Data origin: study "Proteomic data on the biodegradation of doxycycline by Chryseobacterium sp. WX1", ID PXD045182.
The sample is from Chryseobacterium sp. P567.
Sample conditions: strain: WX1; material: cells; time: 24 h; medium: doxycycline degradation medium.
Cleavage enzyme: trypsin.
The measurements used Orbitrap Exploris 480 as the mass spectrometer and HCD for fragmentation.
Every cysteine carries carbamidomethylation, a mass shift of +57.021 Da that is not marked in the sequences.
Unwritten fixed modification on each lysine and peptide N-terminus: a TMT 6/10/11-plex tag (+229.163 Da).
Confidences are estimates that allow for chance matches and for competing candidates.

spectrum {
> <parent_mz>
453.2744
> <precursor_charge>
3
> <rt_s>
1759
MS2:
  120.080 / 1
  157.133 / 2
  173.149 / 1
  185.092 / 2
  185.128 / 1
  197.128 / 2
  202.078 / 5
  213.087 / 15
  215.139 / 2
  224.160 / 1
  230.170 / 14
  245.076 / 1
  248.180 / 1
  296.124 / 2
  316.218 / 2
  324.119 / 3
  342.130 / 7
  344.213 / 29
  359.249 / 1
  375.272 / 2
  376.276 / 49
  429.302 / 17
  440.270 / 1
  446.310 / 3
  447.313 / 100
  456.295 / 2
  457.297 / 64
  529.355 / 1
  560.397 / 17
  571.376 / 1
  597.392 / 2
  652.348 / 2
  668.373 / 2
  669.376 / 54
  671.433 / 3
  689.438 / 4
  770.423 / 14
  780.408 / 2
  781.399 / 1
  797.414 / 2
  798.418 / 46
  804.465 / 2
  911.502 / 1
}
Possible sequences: {"NLPDELAK": "99%"}
Mods: only the fixed ones
Chemical formula: C55[13C]8H106N12[15N]2O18
Backbone bonds with an ion: 7 of 7
Matched peaks: {"y1 +K": 376.276, "y2 +A": 447.313, "y2^2+": 224.160, "y3 +L": 560.397, "y4 +E": 689.438, "y5 +D": 804.465, "b1 +N": 344.213, "b2 +L": 457.297, "b4 +PD": 669.376, "b5 +E": 798.418, "b6 +L": 911.502, "y1-NH3": 359.249, "y4-H2O": 671.433, "b2-NH3": 440.270, "b4-NH3": 652.348, "b5-H2O": 780.408, "b5-NH3": 781.399, "a1": 316.218, "a2": 429.302, "a5": 770.423, "LA-CO internal": 157.133, "PD-CO internal": 185.092, "LA internal": 185.128, "PD internal": 213.087, "DE internal": 245.076, "PDE-H2O internal": 324.119, "PDE internal": 342.130, "intact tag": 230.170}